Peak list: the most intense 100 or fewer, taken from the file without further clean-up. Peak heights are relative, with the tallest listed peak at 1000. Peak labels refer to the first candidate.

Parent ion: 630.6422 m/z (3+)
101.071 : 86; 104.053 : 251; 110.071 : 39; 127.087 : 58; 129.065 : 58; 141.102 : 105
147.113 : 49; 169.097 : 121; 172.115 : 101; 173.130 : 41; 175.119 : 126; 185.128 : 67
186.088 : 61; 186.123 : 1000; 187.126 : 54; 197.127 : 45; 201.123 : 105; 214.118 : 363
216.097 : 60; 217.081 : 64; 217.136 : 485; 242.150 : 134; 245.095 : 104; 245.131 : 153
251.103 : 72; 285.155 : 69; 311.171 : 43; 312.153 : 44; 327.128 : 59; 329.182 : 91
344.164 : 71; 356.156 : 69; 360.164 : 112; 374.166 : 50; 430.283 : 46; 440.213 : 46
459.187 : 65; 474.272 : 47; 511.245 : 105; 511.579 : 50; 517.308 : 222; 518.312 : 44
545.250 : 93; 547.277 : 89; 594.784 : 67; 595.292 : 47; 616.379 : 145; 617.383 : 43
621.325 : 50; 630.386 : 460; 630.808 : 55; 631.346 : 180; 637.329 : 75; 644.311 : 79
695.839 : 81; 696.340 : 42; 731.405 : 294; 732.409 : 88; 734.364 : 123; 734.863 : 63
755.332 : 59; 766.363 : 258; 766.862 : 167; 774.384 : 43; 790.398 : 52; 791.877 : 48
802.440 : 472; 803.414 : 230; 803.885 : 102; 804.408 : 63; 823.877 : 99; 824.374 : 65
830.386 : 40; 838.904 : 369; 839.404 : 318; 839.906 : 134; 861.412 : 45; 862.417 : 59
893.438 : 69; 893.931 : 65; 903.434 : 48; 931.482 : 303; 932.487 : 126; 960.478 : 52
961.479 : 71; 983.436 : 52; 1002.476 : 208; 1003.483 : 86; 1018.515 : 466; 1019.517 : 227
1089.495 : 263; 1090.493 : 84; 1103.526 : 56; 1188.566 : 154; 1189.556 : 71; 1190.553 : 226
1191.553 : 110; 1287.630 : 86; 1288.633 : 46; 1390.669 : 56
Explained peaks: 175.119: y1 +R; 547.277: y3 +WW; 790.398: y5 +KD; 1002.476: y7 +PD; 1103.526: y8 +T; 1190.553: y9 +S; 1390.669: y11 +SI; 695.839: y11(2+); 838.904: y14(2+) +ASQ; 214.118: b2 +NV; 285.155: b3 +A; 830.386: y14-17(2+); 186.123: a2; 374.166: int(ASQS); 101.071: imm Q; 187.126: a2 13C; 696.340: y11(2+) 13C; 839.404: y14(2+) 13C; 839.906: y14(2+) 13C2; 1003.483: y7 13C; 1191.553: y9 13C
Best hit: NVASQSISTPDKDWWR, 99%
Monoisotopic mass: 1888.9068 Da | Precursor mass error: -1.1 ppm | Explained intensity: 29% | Cleavages seen: 9 of 15 | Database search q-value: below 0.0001 | Neutral mass: 1888.905 Da
Probably mixed in: GALSEADVSAALR/2 at m/z 630.34, with 129.065: b2; 242.150: b3; 329.182: b4; 517.308: y5; 616.379: y6; 731.405: y7; 802.440: y8; 931.482: y9; 1018.515: y10

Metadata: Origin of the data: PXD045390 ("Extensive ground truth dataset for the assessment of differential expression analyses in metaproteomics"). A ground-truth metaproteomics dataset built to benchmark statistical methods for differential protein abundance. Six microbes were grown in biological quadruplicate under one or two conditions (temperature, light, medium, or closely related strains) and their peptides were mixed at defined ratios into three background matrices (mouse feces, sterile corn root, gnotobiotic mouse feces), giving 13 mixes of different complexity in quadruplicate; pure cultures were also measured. The digestion used trypsin. For these measurements the instrument was Orbitrap Exploris 480 and fragmentation was done by HCD.